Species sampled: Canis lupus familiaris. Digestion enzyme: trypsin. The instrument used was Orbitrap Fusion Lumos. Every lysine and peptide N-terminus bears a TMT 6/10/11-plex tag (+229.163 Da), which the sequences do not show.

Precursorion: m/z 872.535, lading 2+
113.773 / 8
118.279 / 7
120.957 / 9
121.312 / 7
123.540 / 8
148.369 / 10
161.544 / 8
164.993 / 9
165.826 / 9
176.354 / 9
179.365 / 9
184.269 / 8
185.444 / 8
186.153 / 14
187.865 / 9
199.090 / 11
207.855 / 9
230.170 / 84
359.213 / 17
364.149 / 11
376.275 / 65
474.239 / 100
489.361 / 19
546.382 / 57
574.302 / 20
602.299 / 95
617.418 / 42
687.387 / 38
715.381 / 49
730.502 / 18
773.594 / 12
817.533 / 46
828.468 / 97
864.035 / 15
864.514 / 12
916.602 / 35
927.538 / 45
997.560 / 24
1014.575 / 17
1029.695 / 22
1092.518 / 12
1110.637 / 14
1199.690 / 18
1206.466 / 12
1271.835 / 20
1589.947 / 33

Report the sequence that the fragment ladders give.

Precursor m/z 872.535 at 2+ works out to 1743.055 Da neutral mass.

We read the y series from the C-terminus, starting from water plus a proton (19.018):
y1 376.275: +357.257 = K(+229.16)
y2 489.361: +113.086 = L/I
y3 546.382: +57.021 = G
y4 617.418: +71.036 = A
y5 730.502: +113.084 = L/I
y6 817.533: +87.031 = S
y7 916.602: +99.069 = V
y8 1029.695: +113.093 = L/I
Taking the last y ion from MH+ leaves 714.37 = a gap, left open

b ions: N-terminus first, starting mass one proton (1.007):
b1 359.213: +358.206 = E with the terminal +229.16
b2 474.239: +115.026 = D
b3 602.299: +128.060 = Q
b4 715.381: +113.082 = L/I
b5 828.468: +113.087 = L/I
b6 927.538: +99.070 = V
b7 1014.575: +87.037 = S

matched_peptide = EDQILVSLAGLK; calculated_mass = 1743.055 Da. The ladders do not distinguish L from I.

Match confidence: 0.99
Fragment ions: 230.17 tag ion, 359.21 b1+, 376.28 y1+, 474.24 b2+, 489.36 y2+, 546.38 y3+, 574.30 a3+, 602.30 b3+, 617.42 y4+, 687.39 a4+, 715.38 b4+, 730.50 y5+, 817.53 y6+, 828.47 b5+, 916.60 y7+, 927.54 b6+, 1014.58 b7+, 1029.70 y8+